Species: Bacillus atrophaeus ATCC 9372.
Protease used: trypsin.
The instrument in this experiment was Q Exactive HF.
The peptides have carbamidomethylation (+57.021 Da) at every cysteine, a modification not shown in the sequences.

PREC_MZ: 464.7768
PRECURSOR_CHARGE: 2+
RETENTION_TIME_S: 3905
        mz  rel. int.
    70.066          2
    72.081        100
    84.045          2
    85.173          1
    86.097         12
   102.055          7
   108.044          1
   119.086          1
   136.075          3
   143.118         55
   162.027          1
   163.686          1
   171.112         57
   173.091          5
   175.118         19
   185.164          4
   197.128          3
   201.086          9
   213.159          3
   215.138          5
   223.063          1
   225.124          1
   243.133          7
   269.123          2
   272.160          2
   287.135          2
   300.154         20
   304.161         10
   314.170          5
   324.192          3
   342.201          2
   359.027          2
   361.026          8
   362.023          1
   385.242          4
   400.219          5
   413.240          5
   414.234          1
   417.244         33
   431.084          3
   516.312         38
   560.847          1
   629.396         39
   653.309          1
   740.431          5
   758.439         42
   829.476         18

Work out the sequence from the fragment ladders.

The precursor at m/z 464.7768 with charge 2+ has a neutral mass of 927.539 Da.

y ions in order from the C-terminus, measured from water plus a proton (19.018):
y1 175.118: +156.100 = R
y2 304.161: +129.043 = E
y3 417.244: +113.083 = L/I
y4 516.312: +99.068 = V
y5 629.396: +113.084 = L/I
y6 758.439: +129.043 = E
y7 829.476: +71.037 = A
The gap from the last y ion to the whole peptide (MH+) is 99.07, which corresponds to V

b ladder as read from the N-terminus, with a proton (1.007) as the base:
b2 171.112: +170.105 = a gap that fits A + V, or G + L/I (order open)
b3 300.154: +129.042 = E
b4 413.240: +113.086 = L/I

The peptide that matches is VAELVLER, with a calculated mass of 927.539 Da. The masses do not tell L from I, so that choice is not read from the ladders.

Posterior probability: 99%
Peak assignments:
72.081  imm V
84.045  imm E-H2O
86.097  imm L/I
102.055  imm E
143.118  a2
171.112  b2
173.091  int. AE-CO
175.118  y1
185.164  int. LV-CO
201.086  int. AE
213.159  int. LV
215.138  int. EL-CO
225.124  int. EL-H2O
243.133  int. EL
272.160  a3
287.135  y2-NH3
300.154  b3
304.161  y2
314.170  int. AEL
324.192  int. ELV-H2O
342.201  int. ELV
385.242  a4
400.219  y3-NH3
413.240  b4
417.244  y3
516.312  y4
629.396  y5
740.431  y6-H2O
758.439  y6
829.476  y7